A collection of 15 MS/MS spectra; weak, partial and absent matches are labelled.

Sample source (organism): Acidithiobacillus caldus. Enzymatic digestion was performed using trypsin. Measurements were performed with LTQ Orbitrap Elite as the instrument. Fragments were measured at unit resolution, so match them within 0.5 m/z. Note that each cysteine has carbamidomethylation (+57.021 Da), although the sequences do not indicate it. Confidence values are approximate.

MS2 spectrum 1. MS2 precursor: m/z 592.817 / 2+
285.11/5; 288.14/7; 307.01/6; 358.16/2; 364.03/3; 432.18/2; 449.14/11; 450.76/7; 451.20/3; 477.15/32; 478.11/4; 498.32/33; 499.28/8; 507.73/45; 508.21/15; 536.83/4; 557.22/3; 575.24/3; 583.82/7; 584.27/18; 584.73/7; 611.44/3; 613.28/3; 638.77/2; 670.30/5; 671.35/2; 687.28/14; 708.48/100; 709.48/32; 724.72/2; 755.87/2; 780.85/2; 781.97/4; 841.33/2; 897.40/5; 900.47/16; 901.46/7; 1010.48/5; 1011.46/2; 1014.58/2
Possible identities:
* (ac)-MPPEMRILR (prob. 0.50)
Marked peaks:
285.11/5 <?>; 288.14/7 <y2>; 307.01/6 <?>; 358.16/2 <?>; 364.03/3 <?>; 432.18/2 <?>; 449.14/11 <b7^2+ or y7-H2O^2+>; 450.76/7 <?>; 451.20/3 <?>; 477.15/32 <?>; 478.11/4 <?>; 498.32/33 <?>; 499.28/8 <?>; 507.73/45 <?>; 508.21/15 <?>; 536.83/4 <?>; 557.22/3 <y4>; 575.24/3 <?>; 583.82/7 <parent-H2O^2+>; 584.27/18 <?>; 584.73/7 <?>; 611.44/3 <?>; 613.28/3 <?>; 638.77/2 <?>; 670.30/5 <?>; 671.35/2 <?>; 687.28/14 <?>; 708.48/100 <?>; 709.48/32 <?>; 724.72/2 <?>; 755.87/2 <?>; 780.85/2 <?>; 781.97/4 <?>; 841.33/2 <?>; 897.40/5 <?>; 900.47/16 <?>; 901.46/7 <?>; 1010.48/5 <b8>; 1011.46/2 <?>; 1014.58/2 <?>

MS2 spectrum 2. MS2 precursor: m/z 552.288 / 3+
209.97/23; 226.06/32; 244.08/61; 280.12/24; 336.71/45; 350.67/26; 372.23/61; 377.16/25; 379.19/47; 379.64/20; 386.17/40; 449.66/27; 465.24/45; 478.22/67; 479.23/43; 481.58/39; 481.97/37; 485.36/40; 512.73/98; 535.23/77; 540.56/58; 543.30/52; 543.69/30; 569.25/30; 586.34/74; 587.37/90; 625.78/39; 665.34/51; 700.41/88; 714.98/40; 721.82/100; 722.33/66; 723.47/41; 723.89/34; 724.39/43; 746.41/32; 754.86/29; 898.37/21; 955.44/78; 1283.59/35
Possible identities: unassigned

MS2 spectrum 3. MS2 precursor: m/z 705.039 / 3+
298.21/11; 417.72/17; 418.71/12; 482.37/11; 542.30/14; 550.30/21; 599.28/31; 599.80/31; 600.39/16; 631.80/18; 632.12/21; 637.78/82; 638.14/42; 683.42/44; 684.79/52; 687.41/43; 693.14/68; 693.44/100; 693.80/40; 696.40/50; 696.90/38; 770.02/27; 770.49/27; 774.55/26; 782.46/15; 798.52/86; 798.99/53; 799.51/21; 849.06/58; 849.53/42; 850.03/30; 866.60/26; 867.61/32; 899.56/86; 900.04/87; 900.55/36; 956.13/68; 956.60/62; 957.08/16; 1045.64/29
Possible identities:
* TTLTTGSGPVHWTGSTQLLR (prob. 0.90)
Elemental formula: C92H149N27O30; Explained intensity: 30%
Marked peaks:
298.21/11 <b3-H2O>; 417.72/17 <?>; 418.71/12 <?>; 482.37/11 <?>; 542.30/14 <?>; 550.30/21 <?>; 599.28/31 <?>; 599.80/31 <y10^2+>; 600.39/16 <?>; 631.80/18 <?>; 632.12/21 <?>; 637.78/82 <y18^3+>; 638.14/42 <?>; 683.42/44 <?>; 684.79/52 <?>; 687.41/43 <?>; 693.14/68 <?>; 693.44/100 <?>; 693.80/40 <?>; 696.40/50 <?>; 696.90/38 <?>; 770.02/27 <y14^2+>; 770.49/27 <?>; 774.55/26 <y7>; 782.46/15 <?>; 798.52/86 <y15^2+>; 798.99/53 <?>; 799.51/21 <?>; 849.06/58 <y16^2+>; 849.53/42 <?>; 850.03/30 <?>; 866.60/26 <?>; 867.61/32 <?>; 899.56/86 <y17^2+>; 900.04/87 <?>; 900.55/36 <?>; 956.13/68 <y18^2+>; 956.60/62 <?>; 957.08/16 <?>; 1045.64/29 <?>

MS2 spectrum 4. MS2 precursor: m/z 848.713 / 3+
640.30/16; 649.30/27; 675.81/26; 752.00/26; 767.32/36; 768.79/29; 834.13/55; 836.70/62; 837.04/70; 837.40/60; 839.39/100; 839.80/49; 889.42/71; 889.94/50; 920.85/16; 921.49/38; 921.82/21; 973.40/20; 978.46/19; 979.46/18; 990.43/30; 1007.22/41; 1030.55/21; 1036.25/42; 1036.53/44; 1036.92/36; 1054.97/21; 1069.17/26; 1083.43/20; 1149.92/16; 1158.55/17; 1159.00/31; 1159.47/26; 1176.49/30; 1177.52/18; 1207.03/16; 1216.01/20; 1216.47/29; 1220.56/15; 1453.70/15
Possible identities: unknown

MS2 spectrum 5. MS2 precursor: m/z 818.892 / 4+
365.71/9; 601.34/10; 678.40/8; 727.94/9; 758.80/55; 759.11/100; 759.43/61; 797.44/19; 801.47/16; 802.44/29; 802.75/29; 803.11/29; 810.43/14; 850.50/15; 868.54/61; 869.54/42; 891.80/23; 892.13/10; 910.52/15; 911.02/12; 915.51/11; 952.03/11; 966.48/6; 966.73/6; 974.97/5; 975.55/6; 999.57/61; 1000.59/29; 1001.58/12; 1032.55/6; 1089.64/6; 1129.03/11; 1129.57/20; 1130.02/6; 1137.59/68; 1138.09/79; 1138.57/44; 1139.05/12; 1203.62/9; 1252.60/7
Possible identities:
* APDFVAPAVMPNNEIQEQFHFSQYIHDK (prob. 0.90)
Elemental formula: C149H214N38O44S; Explained intensity: 49%
Marked peaks:
365.71/9 <?>; 601.34/10 <b6>; 678.40/8 <?>; 727.94/9 <?>; 758.80/55 <?>; 759.11/100 <y18^3+>; 759.43/61 <?>; 797.44/19 <?>; 801.47/16 <?>; 802.44/29 <?>; 802.75/29 <y19^3+>; 803.11/29 <?>; 810.43/14 <?>; 850.50/15 <b9-H2O>; 868.54/61 <b9>; 869.54/42 <b9 13C>; 891.80/23 <y22^3+>; 892.13/10 <?>; 910.52/15 <y14^2+>; 911.02/12 <?>; 915.51/11 <y23^3+>; 952.03/11 <?>; 966.48/6 <?>; 966.73/6 <?>; 974.97/5 <y15^2+>; 975.55/6 <?>; 999.57/61 <b10>; 1000.59/29 <b10 13C>; 1001.58/12 <?>; 1032.55/6 <?>; 1089.64/6 <?>; 1129.03/11 <?>; 1129.57/20 <?>; 1130.02/6 <?>; 1137.59/68 <y18^2+>; 1138.09/79 <?>; 1138.57/44 <?>; 1139.05/12 <?>; 1203.62/9 <?>; 1252.60/7 <y20^2+>

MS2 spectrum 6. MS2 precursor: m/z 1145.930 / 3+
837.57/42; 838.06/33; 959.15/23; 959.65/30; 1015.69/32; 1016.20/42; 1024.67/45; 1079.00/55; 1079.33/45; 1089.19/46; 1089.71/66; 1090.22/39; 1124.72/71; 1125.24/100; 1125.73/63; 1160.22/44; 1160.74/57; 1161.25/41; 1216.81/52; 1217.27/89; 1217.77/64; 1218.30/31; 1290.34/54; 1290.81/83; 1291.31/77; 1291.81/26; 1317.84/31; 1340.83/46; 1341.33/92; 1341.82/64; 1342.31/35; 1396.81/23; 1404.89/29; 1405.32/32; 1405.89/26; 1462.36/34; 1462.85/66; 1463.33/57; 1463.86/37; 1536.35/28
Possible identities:
* SDYFDQTFLAAFLQDRISPLSNLHITPGIR (prob. 0.90)
Elemental formula: C157H239N41O46; Explained intensity: 26%
Marked peaks:
837.57/42 <y15^2+>; 838.06/33 <?>; 959.15/23 <y17^2+>; 959.65/30 <?>; 1015.69/32 <y18^2+>; 1016.20/42 <?>; 1024.67/45 <?>; 1079.00/55 <?>; 1079.33/45 <?>; 1089.19/46 <y19^2+>; 1089.71/66 <?>; 1090.22/39 <?>; 1124.72/71 <y20^2+>; 1125.24/100 <?>; 1125.73/63 <?>; 1160.22/44 <y21^2+>; 1160.74/57 <?>; 1161.25/41 <?>; 1216.81/52 <y22^2+>; 1217.27/89 <?>; 1217.77/64 <?>; 1218.30/31 <?>; 1290.34/54 <y23^2+>; 1290.81/83 <?>; 1291.31/77 <?>; 1291.81/26 <?>; 1317.84/31 <y12>; 1340.83/46 <y24^2+>; 1341.33/92 <?>; 1341.82/64 <?>; 1342.31/35 <?>; 1396.81/23 <?>; 1404.89/29 <y13 or y25^2+>; 1405.32/32 <?>; 1405.89/26 <?>; 1462.36/34 <y26^2+>; 1462.85/66 <?>; 1463.33/57 <?>; 1463.86/37 <?>; 1536.35/28 <?>

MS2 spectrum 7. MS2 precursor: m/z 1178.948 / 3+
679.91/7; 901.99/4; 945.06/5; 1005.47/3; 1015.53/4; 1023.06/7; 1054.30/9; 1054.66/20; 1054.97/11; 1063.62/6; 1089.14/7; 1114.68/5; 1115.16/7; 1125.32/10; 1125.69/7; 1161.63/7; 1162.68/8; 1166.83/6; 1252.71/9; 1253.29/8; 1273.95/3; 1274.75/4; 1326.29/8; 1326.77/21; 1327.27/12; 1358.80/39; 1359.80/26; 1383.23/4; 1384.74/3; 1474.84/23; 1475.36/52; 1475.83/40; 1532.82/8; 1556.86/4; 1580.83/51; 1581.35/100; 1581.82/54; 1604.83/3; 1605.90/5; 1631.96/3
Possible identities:
* GSTEPDPSIFYLAIRPADFVPVVQQLSAAGFNK (prob. 0.90)
Elemental formula: C163H248N40O48; Explained intensity: 36%
Marked peaks:
679.91/7 <y13^2+>; 901.99/4 <?>; 945.06/5 <?>; 1005.47/3 <?>; 1015.53/4 <?>; 1023.06/7 <?>; 1054.30/9 <?>; 1054.66/20 <y29^3+>; 1054.97/11 <?>; 1063.62/6 <y10>; 1089.14/7 <b20^2+>; 1114.68/5 <y21^2+>; 1115.16/7 <?>; 1125.32/10 <y31-H2O^3+ or y31-NH3^3+>; 1125.69/7 <?>; 1161.63/7 <?>; 1162.68/8 <y11>; 1166.83/6 <?>; 1252.71/9 <y23^2+>; 1253.29/8 <?>; 1273.95/3 <?>; 1274.75/4 <?>; 1326.29/8 <y24^2+>; 1326.77/21 <?>; 1327.27/12 <?>; 1358.80/39 <y13>; 1359.80/26 <y13 13C>; 1383.23/4 <?>; 1384.74/3 <?>; 1474.84/23 <y27^2+>; 1475.36/52 <?>; 1475.83/40 <?>; 1532.82/8 <?>; 1556.86/4 <?>; 1580.83/51 <y29^2+>; 1581.35/100 <?>; 1581.82/54 <?>; 1604.83/3 <y15>; 1605.90/5 <?>; 1631.96/3 <?>

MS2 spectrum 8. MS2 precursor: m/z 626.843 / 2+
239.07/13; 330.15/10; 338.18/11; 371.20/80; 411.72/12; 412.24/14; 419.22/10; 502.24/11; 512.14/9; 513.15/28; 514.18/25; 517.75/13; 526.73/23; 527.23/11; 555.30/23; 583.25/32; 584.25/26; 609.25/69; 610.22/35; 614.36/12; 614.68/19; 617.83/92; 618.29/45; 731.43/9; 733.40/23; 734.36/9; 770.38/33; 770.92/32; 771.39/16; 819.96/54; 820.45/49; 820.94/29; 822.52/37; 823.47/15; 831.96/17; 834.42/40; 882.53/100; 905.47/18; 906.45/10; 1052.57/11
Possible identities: unassigned

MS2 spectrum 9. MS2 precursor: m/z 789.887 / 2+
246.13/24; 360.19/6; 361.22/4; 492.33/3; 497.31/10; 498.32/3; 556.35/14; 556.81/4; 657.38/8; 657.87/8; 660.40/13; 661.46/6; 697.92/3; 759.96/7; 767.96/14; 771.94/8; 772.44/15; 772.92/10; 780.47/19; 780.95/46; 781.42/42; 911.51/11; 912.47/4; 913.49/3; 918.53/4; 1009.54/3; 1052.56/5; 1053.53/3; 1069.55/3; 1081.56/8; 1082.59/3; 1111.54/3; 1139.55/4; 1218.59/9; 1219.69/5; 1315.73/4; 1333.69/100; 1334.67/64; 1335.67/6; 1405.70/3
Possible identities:
* AIHTSPYYREDAR (prob. 0.70)
Marked peaks:
246.13/24 <y2>; 360.19/6 <?>; 361.22/4 <?>; 492.33/3 <b5-H2O>; 497.31/10 <?>; 498.32/3 <?>; 556.35/14 <?>; 556.81/4 <?>; 657.38/8 <?>; 657.87/8 <?>; 660.40/13 <?>; 661.46/6 <?>; 697.92/3 <y11^2+>; 759.96/7 <?>; 767.96/14 <?>; 771.94/8 <?>; 772.44/15 <?>; 772.92/10 <?>; 780.47/19 <?>; 780.95/46 <parent-H2O^2+>; 781.42/42 <?>; 911.51/11 <?>; 912.47/4 <?>; 913.49/3 <?>; 918.53/4 <?>; 1009.54/3 <?>; 1052.56/5 <y8-NH3>; 1053.53/3 <y8-NH3 13C>; 1069.55/3 <y8>; 1081.56/8 <?>; 1082.59/3 <?>; 1111.54/3 <?>; 1139.55/4 <y9-NH3>; 1218.59/9 <b10>; 1219.69/5 <b10 13C>; 1315.73/4 <b11-H2O>; 1333.69/100 <b11>; 1334.67/64 <b11 13C>; 1335.67/6 <?>; 1405.70/3 <?>

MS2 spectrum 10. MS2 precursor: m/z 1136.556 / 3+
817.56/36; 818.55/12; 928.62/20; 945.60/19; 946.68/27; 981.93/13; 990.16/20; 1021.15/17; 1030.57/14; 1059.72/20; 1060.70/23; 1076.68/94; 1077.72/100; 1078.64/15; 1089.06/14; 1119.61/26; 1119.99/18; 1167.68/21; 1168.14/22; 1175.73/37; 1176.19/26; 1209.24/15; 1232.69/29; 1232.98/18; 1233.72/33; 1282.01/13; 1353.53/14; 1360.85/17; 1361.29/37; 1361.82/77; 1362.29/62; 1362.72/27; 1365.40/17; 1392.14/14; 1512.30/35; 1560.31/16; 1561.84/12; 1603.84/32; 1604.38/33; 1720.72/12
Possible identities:
* MDIQTVDQQYQQLQQEAQGVMQSLQTLAGK (prob. 0.90)
Elemental formula: C143H235N41O51S2; Explained intensity: 26%
Marked peaks:
817.56/36 <y8>; 818.55/12 <y8 13C>; 928.62/20 <y9-NH3>; 945.60/19 <y9>; 946.68/27 <?>; 981.93/13 <?>; 990.16/20 <?>; 1021.15/17 <?>; 1030.57/14 <?>; 1059.72/20 <y10-NH3 or b9>; 1060.70/23 <?>; 1076.68/94 <y10>; 1077.72/100 <?>; 1078.64/15 <?>; 1089.06/14 <?>; 1119.61/26 <?>; 1119.99/18 <?>; 1167.68/21 <?>; 1168.14/22 <?>; 1175.73/37 <y11>; 1176.19/26 <?>; 1209.24/15 <?>; 1232.69/29 <y12>; 1232.98/18 <?>; 1233.72/33 <?>; 1282.01/13 <?>; 1353.53/14 <?>; 1360.85/17 <y13 or y24^2+>; 1361.29/37 <?>; 1361.82/77 <?>; 1362.29/62 <?>; 1362.72/27 <?>; 1365.40/17 <?>; 1392.14/14 <?>; 1512.30/35 <?>; 1560.31/16 <?>; 1561.84/12 <?>; 1603.84/32 <?>; 1604.38/33 <?>; 1720.72/12 <?>

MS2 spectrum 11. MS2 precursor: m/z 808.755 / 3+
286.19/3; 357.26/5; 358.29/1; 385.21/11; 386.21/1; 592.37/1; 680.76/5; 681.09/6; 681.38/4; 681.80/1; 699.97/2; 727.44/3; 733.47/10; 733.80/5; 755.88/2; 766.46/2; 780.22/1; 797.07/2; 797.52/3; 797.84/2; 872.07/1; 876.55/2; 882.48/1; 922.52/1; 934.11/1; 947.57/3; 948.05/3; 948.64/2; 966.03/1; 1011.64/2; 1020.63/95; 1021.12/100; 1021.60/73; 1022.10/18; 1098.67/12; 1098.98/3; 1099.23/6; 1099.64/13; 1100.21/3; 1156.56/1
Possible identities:
* VEGVPGEVQMGRDLGNLLNLADK (prob. 0.60)
Marked peaks:
286.19/3 <b3>; 357.26/5 <a4>; 358.29/1 <?>; 385.21/11 <b4>; 386.21/1 <b4 13C>; 592.37/1 <?>; 680.76/5 <y19^3+>; 681.09/6 <?>; 681.38/4 <?>; 681.80/1 <?>; 699.97/2 <?>; 727.44/3 <?>; 733.47/10 <?>; 733.80/5 <?>; 755.88/2 <?>; 766.46/2 <?>; 780.22/1 <?>; 797.07/2 <?>; 797.52/3 <?>; 797.84/2 <?>; 872.07/1 <?>; 876.55/2 <b17^2+>; 882.48/1 <?>; 922.52/1 <?>; 934.11/1 <?>; 947.57/3 <?>; 948.05/3 <?>; 948.64/2 <?>; 966.03/1 <?>; 1011.64/2 <y19-H2O^2+>; 1020.63/95 <y19^2+>; 1021.12/100 <?>; 1021.60/73 <?>; 1022.10/18 <?>; 1098.67/12 <y21^2+>; 1098.98/3 <?>; 1099.23/6 <?>; 1099.64/13 <?>; 1100.21/3 <?>; 1156.56/1 <?>

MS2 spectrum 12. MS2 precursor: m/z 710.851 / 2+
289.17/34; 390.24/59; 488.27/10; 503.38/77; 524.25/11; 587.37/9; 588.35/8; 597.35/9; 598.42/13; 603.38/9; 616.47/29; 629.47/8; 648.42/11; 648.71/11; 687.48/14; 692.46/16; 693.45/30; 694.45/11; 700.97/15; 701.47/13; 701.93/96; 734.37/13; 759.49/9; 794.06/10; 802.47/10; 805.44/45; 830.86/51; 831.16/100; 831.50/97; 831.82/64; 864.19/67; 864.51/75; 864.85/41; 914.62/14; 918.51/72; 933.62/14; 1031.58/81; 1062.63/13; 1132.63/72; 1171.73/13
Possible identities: no confident match

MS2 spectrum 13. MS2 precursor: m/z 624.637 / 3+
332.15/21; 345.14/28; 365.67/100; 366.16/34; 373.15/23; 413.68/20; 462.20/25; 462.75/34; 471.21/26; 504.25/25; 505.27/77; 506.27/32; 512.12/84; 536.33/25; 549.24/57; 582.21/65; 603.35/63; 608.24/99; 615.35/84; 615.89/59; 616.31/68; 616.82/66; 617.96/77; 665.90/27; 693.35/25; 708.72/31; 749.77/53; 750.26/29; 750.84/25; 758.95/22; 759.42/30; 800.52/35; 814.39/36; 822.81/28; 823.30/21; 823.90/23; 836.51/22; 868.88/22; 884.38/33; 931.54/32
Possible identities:
* VEQVFCAPGNPGTAAEPK (prob. 0.65)
Marked peaks:
332.15/21 <?>; 345.14/28 <?>; 365.67/100 <?>; 366.16/34 <?>; 373.15/23 <y3>; 413.68/20 <?>; 462.20/25 <y10-H2O^2+>; 462.75/34 <?>; 471.21/26 <y10^2+>; 504.25/25 <?>; 505.27/77 <?>; 506.27/32 <?>; 512.12/84 <?>; 536.33/25 <?>; 549.24/57 <?>; 582.21/65 <?>; 603.35/63 <b5>; 608.24/99 <?>; 615.35/84 <?>; 615.89/59 <?>; 616.31/68 <?>; 616.82/66 <?>; 617.96/77 <?>; 665.90/27 <?>; 693.35/25 <?>; 708.72/31 <y14^2+>; 749.77/53 <?>; 750.26/29 <b15^2+>; 750.84/25 <?>; 758.95/22 <?>; 759.42/30 <?>; 800.52/35 <?>; 814.39/36 <?>; 822.81/28 <y16^2+>; 823.30/21 <?>; 823.90/23 <?>; 836.51/22 <?>; 868.88/22 <?>; 884.38/33 <y9>; 931.54/32 <b8>

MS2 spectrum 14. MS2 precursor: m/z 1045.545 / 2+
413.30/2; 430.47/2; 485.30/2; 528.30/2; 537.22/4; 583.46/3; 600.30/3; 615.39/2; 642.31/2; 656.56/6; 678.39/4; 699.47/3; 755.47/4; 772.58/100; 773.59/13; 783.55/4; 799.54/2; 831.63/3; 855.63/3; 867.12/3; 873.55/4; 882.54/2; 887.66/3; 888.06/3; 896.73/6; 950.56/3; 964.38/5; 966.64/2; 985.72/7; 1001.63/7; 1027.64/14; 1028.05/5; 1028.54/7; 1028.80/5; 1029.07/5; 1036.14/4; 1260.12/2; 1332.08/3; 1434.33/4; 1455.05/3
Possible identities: no confident match

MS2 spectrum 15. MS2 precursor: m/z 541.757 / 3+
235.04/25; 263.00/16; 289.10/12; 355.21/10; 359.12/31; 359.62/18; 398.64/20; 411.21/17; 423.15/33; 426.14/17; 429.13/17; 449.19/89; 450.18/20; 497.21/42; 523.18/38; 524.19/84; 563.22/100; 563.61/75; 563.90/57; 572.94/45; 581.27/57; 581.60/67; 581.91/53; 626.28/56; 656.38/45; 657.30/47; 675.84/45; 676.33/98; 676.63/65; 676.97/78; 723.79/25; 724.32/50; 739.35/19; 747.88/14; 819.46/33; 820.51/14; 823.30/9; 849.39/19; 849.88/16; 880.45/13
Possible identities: unassigned